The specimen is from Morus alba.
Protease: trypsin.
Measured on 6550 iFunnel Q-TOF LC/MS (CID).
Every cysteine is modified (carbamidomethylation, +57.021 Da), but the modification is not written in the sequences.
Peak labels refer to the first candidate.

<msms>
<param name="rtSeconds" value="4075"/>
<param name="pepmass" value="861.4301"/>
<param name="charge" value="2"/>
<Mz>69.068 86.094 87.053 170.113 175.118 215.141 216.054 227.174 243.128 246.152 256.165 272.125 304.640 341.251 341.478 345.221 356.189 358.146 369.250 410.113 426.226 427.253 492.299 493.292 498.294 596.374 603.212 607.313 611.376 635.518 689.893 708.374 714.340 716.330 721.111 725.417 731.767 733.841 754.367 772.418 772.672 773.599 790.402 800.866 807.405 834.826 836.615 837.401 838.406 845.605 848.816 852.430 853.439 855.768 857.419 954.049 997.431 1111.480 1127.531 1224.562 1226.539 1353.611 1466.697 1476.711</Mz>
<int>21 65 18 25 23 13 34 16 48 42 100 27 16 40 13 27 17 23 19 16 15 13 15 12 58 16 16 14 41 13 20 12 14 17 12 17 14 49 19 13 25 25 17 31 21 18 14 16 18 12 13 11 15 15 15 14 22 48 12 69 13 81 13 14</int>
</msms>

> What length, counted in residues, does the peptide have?
15 amino acid residues.

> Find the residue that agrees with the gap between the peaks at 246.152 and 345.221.
The separation is 99.069, consistent with valine (V) at residue mass 99.068.

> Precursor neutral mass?
It comes to 1720.846 Da, via (m/z − 1.00728) × 2.

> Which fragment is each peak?
| m/z | ion |
|---|---|
| 175.118 | y1 +R |
| 246.152 | y2 +A |
| 345.221 | y3 +V |
| 492.299 | y4 +F |
| 607.313 | y5 +D |
| 708.374 | y6 +T |
| 837.401 | y7 +E |
| 997.431 | y8 +C |
| 1111.480 | y9 +N |
| 1224.562 | y10 +L |
| 1353.611 | y11 +E |
| 1466.697 | y12 +I |
| 733.841 | y12++ |
| 790.402 | y13++ +L |
| 256.165 | b3 +AAL |
| 369.250 | b4 +I |
| 498.294 | b5 +E |
| 611.376 | b6 +L |
| 725.417 | b7 +N |
| 1476.711 | b13 |
| 341.251 | a4 |
| 852.430 | precursor-H2O++ |
| 227.174 | LI internal |
| 427.253 | ALIE internal |
| 86.094 | immonium L/I |

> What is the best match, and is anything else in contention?
AALIELNCETDFVAR
How sure: 99%

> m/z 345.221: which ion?
m/z 345.221: y3, the last 3 residues (VAR), charge 1+.